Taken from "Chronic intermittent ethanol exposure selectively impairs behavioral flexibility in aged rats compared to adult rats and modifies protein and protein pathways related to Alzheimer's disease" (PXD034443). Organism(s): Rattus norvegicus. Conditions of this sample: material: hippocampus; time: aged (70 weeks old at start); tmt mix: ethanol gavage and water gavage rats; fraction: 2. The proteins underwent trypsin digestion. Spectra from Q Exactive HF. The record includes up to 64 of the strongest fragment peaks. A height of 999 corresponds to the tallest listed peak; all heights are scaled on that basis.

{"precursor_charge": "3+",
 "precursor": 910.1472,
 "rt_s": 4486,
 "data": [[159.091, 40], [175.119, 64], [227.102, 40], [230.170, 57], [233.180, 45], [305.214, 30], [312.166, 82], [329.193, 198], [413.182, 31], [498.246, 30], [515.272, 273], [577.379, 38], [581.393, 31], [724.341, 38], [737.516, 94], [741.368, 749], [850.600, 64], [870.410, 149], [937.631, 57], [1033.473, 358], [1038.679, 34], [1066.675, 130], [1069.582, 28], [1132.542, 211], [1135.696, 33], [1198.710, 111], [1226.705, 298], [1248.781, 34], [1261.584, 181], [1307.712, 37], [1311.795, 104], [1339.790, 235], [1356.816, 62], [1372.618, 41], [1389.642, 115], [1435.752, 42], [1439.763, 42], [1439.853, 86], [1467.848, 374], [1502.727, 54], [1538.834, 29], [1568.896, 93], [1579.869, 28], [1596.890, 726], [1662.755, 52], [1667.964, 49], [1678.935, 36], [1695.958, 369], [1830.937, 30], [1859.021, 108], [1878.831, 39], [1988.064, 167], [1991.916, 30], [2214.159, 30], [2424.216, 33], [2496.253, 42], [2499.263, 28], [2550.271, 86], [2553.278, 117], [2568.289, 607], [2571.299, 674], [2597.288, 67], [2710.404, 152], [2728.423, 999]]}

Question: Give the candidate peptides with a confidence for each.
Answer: [+304.2071]-K[+304.2071]LSEC[+57.0215]LQEVYEPEWPGR
ID confidence: 0.99
Other candidates: none

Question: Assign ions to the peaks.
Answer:
- W immonium, 159.091
- y1, 175.119
- int. EP, 227.102
- intact tag, 305.214
- y3-NH3, 312.166
- y3, 329.193
- int. PEW, 413.182
- y4-NH3, 498.246
- y4, 515.272
- y6-NH3, 724.341
- b1, 737.516
- y6, 741.368
- b2, 850.600
- y7, 870.410
- b3, 937.631
- y8, 1033.473
- a4, 1038.679
- b4, 1066.675
- y9, 1132.542
- a5, 1198.710
- b5, 1226.705
- y10, 1261.584
- a6, 1311.795
- b6, 1339.790
- y11-NH3, 1372.618
- y11, 1389.642
- a7, 1439.853
- b7, 1467.848
- y12, 1502.727
- a8, 1568.896
- b8-NH3, 1579.869
- b8, 1596.890
- y13, 1662.755
- a9, 1667.964
- b9-NH3, 1678.935
- b9, 1695.958
- b10, 1859.021
- y15, 1878.831
- b11, 1988.064
- y16, 1991.916
- b13, 2214.159
- precursor, 2728.423

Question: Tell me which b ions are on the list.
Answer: b1, b2, b3, b4, b5, b6, b7, b8, b9, b10, b11 and b13.

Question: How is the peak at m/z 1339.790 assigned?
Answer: The peak at m/z 1339.790 is assigned to b6, which represents the first 6 residues (KLSECL), charge 1+.

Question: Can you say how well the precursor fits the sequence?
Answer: By calculation the m/z is 910.1469, which means an error of +0.4 ppm.

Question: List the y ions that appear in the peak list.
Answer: y1, y3, y4, y6, y7, y8, y9, y10, y11, y12, y13, y15 and y16.